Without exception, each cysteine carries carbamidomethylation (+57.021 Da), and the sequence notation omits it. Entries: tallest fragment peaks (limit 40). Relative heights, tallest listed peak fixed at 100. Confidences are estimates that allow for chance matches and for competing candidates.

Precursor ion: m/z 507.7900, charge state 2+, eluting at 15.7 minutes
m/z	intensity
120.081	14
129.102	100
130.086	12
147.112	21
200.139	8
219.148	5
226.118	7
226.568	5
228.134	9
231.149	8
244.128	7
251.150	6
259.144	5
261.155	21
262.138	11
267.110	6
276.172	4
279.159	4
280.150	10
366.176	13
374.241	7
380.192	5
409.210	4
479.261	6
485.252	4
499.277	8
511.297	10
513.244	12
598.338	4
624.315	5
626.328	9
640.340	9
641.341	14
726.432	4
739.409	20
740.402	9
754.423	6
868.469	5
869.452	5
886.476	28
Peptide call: KFVEHINK [99%]
Formula: C47H75N13O12
Error: -0.4 ppm
Explained intensity: 82%
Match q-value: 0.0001
Protein: Peptidase family protein (Ferpe_1345, H9UD29)
Location: 263-270
Organism: Fervidobacterium pennivorans
Measured neutral mass: 1013.565 Da
Residues the ladder does not order: none
Annotation:
120.081	14	imm. F
129.102	100	y1-H2O
130.086	12	y1-NH3
147.112	21	y1
200.139	8	int IN-CO
219.148	5	n/a
226.118	7	n/a
226.568	5	n/a
228.134	9	int IN
231.149	8	n/a
244.128	7	y2-NH3
251.150	6	int HI
259.144	5	b2-NH3
261.155	21	y2
262.138	11	n/a
267.110	6	int EH
276.172	4	b2
279.159	4	n/a
280.150	10	n/a
366.176	13	int VEH
374.241	7	y3
380.192	5	int EHI
409.210	4	n/a
479.261	6	int VEHI
485.252	4	n/a
499.277	8	p-NH3++
511.297	10	y4
513.244	12	int FVEH
598.338	4	n/a
624.315	5	b5-NH3
626.328	9	n/a
640.340	9	y5
641.341	14	b5
726.432	4	a6
739.409	20	y6
740.402	9	n/a
754.423	6	b6
868.469	5	b7
869.452	5	y7-NH3
886.476	28	y7

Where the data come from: Organism(s): Fervidobacterium pennivorans DSM 9078. Recorded for this sample: strain: DSM 9078; genome: CP003260. Proteins were subjected to digestion with trypsin. Acquisition was done on Orbitrap Exploris 480.